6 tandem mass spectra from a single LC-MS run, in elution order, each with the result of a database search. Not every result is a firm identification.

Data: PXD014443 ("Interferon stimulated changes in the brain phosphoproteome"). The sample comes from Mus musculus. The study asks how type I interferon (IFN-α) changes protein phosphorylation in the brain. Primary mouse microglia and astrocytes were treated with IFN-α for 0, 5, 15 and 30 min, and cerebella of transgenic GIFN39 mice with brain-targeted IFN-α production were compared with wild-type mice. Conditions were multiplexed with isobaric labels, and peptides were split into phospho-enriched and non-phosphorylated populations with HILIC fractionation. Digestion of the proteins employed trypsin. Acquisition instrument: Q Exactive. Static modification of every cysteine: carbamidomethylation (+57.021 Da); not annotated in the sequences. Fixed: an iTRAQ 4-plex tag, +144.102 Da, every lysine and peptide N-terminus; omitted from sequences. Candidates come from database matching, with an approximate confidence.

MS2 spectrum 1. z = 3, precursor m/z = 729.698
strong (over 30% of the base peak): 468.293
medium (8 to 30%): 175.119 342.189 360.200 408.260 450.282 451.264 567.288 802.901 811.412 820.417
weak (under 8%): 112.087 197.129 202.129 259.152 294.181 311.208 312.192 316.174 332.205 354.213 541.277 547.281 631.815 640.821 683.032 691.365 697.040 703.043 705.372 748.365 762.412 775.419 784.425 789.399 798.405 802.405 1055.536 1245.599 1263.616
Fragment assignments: 175.119 = y1, 468.293 = y4, 202.129 = b1, 259.152 = b2, 360.200 = b3, 354.213 = y3-NH3, 450.282 = y4-H2O, 451.264 = y4-NH3, 342.189 = b3-H2O, 1055.536 = b11-H2O, 705.372 = b14-H3PO4^2, 811.412 = b16-H3PO4^2, 332.205 = a3, 697.040 = precursor-H3PO4^3, 197.129 = internal-PV, 294.181 = internal-PPV, 112.087 = immonium R-NH3
First choice: GGTPAGSTRGSPT(+79.97)RPN(+0.98)PPVR
Estimated probability: 90%
Modified residues: phosphorylation on T13 and deamidation on N16; Chemical formula: C85[13C]3H148N30[15N]O32P; Calculated monoisotopic mass: 2186.0715 Da; Explained intensity: 66%; Backbone bonds with an ion: 5 of 19; Protein match: Dihydropyrimidinase-related protein 3 (Dpysl3, Q62188); Precursor neutral mass: 2186.072 Da

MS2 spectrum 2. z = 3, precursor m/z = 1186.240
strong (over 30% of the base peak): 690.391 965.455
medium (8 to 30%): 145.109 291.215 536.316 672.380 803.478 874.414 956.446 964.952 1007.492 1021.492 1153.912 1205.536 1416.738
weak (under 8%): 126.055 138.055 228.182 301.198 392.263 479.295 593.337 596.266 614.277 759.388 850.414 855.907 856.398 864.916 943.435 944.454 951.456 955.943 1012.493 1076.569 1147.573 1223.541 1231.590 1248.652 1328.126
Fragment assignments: 291.215 = y1, 392.263 = y2, 479.295 = y3, 536.316 = y4, 593.337 = y5, 690.391 = y6, 803.478 = y7, 1076.569 = y10, 1248.652 = y12, 1416.738 = y14, 759.388 = b5, 874.414 = b6, 1223.541 = b9, 672.380 = y6-H2O, 856.398 = b6-H2O, 943.435 = b7-H2O, 1205.536 = b9-H2O, 964.952 = b14-H3PO4^2, 1021.492 = b15-H3PO4^2, 1328.126 = b22-H3PO4^2, 145.109 = intact tag, 965.455 = b14-H3PO4^2 13C
First choice: SQNREDSFDYS(+79.97)KSNLPATAGSEIPGGSTK with an M+1 precursor
Estimated probability: 40%
Lower-ranked matches: SQNREDSFDYSKS(+79.97)NLPATAGSEIPGGSTK with an M+1 precursor, 35%; SQNREDS(+79.97)FDYSKSNLPATAGSEIPGGSTK with an M+1 precursor, 25%
Protein match: Tight junction protein 2 (Tjp2, Q9Z0U1); Precursor neutral mass: 3555.698 Da (M+1 peak)

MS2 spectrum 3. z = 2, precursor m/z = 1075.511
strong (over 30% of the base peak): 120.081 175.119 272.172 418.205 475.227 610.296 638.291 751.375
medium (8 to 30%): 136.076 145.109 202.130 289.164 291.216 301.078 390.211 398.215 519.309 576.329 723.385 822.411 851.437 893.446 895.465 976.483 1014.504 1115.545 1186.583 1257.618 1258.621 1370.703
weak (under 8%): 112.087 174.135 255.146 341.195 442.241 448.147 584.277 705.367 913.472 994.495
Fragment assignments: 175.119 = y1, 272.172 = y2, 202.130 = b1, 289.164 = b2, 418.205 = b3, 475.227 = b4, 638.291 = b5, 751.375 = b6, 822.411 = b7, 893.446 = b8, 994.495 = b9, 255.146 = y2-NH3, 341.195 = y3-H3PO4, 442.241 = y4-H3PO4, 976.483 = b9-H2O, 174.135 = a1, 390.211 = a3, 610.296 = a5, 723.385 = a6, 112.087 = immonium R-NH3, 136.076 = immonium Y, 145.109 = intact tag
First choice: GSEGYLAATYPAVGQTS(+79.97)PR with an M+1 precursor
Estimated probability: 98%
Modified residues: phosphorylation on S17; Chemical formula: C88[13C]3H142N24[15N]O33P; Calculated monoisotopic mass: 2148.0010 Da; Explained intensity: 74%; Backbone bonds with an ion: 11 of 18; Protein match: Neurofibromin (Nf1, Q04690); Precursor neutral mass: 2149.007 Da (M+1 peak)

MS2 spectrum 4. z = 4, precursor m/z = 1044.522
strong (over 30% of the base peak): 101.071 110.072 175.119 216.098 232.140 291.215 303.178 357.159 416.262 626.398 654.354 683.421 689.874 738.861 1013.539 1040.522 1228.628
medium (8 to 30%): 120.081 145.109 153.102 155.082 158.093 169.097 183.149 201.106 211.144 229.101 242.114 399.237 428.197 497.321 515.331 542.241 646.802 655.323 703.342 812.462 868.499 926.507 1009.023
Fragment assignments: 175.119 = y1, 232.140 = y2, 303.178 = y3, 416.262 = y4, 626.398 = y6, 683.421 = y7, 812.462 = y8, 926.507 = y9, 1013.539 = y10, 1228.628 = y12, 646.802 = b7^2, 703.342 = b8^2, 738.861 = b9^2, 158.093 = y1-NH3, 399.237 = y4-NH3, 654.354 = b8-H3PO4^2, 689.874 = b9-H3PO4^2, 1040.522 = b16-H3PO4^2, 155.082 = internal-GP, 183.149 = internal-LP-CO, 201.106 = internal-PM-CO, 211.144 = internal-LP, 216.098 = internal-SQ, 229.101 = internal-PM, 357.159 = internal-PMQ, 428.197 = internal-PMQA, 542.241 = internal-PMQAN, 655.323 = internal-PMQANL, 101.071 = immonium Q, 120.081 = immonium F, 145.109 = intact tag
First choice: KRS(+79.97)M(+15.99)EEFLAVQGSSQDLPMQANLSQSNEGPLLAGR with an M+2 precursor
Estimated probability: 85%
Modified residues: phosphorylation on S3 and oxidation on M4; Chemical formula: C167[13C]6H287N50[15N]2O61PS2; Calculated monoisotopic mass: 4172.0275 Da; Explained intensity: 82%; Backbone bonds with an ion: 13 of 34; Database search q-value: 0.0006; Precursor neutral mass: 4174.059 Da (M+2 peak)

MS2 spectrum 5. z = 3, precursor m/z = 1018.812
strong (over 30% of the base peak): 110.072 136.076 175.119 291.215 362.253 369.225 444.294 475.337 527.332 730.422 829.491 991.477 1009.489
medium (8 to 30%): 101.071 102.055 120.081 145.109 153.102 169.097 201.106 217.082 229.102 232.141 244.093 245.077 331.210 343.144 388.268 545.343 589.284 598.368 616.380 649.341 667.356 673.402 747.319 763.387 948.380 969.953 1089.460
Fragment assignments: 175.119 = y1, 369.225 = y3, 747.319 = y6, 1089.460 = y9, 232.141 = b1, 331.210 = b2, 444.294 = b3, 545.343 = b4, 616.380 = b5, 673.402 = b6, 730.422 = b7, 829.491 = b8, 649.341 = y6-H3PO4, 763.387 = y7-H3PO4, 991.477 = y9-H3PO4, 527.332 = b4-H2O, 598.368 = b5-H2O, 201.106 = internal-PM-CO, 217.082 = internal-DE-CO, 229.102 = internal-PM, 244.093 = internal-EN, 245.077 = internal-DE, 343.144 = internal-PMN, 102.055 = immonium E, 136.076 = immonium Y, 145.109 = intact tag
First choice: SVLTAGGVSGEELDENYVPMNPNS(+79.97)PPR with an M+1 precursor
Estimated probability: 99%
Modified residues: phosphorylation on S24; Chemical formula: C124[13C]3H202N34[15N]O48PS; Calculated monoisotopic mass: 3052.3971 Da; Explained intensity: 67%; Backbone bonds with an ion: 12 of 26; Protein match: GRB2-associated-binding protein 1 (Gab1, Q9QYY0); Precursor neutral mass: 3053.414 Da (M+1 peak)

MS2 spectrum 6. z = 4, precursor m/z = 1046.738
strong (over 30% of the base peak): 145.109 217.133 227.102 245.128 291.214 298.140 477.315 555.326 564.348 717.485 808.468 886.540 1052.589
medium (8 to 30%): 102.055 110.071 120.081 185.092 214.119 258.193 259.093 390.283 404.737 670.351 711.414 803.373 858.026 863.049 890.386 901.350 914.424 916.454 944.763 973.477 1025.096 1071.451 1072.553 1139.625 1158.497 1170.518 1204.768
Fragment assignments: 291.214 = y1, 390.283 = y2, 477.315 = y3, 564.348 = y4, 711.414 = y5, 808.468 = y6, 404.737 = y6^2, 1052.589 = y8, 1139.625 = y9, 258.193 = b1, 555.326 = b4-H3PO4, 670.351 = b5-H3PO4, 914.424 = b7-H3PO4, 1158.497 = b9-H3PO4, 185.092 = internal-SP, 217.133 = internal-PF-CO, 245.128 = internal-PF, 259.093 = internal-EE, 102.055 = immonium E, 110.071 = immonium H, 120.081 = immonium F, 145.109 = intact tag
First choice: ILS(+79.97)DDEDEDEEDAFKGSHTNSINISPFPFSSVK with an M+2 precursor
Estimated probability: 35%
Lower-ranked matches: ILS(+79.97)DDEDEDEEDAFKGSHTN(+0.98)SINISPFPFSSVK with an M+1 precursor, 30%; ILS(+79.97)DDEDEDEEDAFKGSHTNSIN(+0.98)ISPFPFSSVK with an M+1 precursor, 25%
Protein match: DNA excision repair protein ERCC-6-like (Ercc6l, Q8BHK9); Precursor neutral mass: 4182.923 Da (M+2 peak)